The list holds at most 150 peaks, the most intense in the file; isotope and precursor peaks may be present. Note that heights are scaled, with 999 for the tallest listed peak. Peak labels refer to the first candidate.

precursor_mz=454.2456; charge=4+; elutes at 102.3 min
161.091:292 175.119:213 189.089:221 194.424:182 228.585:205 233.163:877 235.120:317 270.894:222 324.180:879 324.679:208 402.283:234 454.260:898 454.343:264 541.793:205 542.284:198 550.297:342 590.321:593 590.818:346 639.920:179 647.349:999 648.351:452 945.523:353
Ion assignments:
- y3 +VRK, 402.283
- y7, 945.523
- y8++ +H, 541.793
- y9++ +P, 590.321
- b2 +ST, 189.089
- a2, 161.091
- y9++ M+1, 590.818
Likeliest peptide: STFLSVPHWIEDVRK [90%]
Formula: C84H128N22O23
Cleavages seen: 5 of 14
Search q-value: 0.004
Neutral mass: 1812.953 Da

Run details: Sample: Mus musculus. The proteins were cleaved with trypsin. Instrument: Orbitrap Exploris 480, HCD.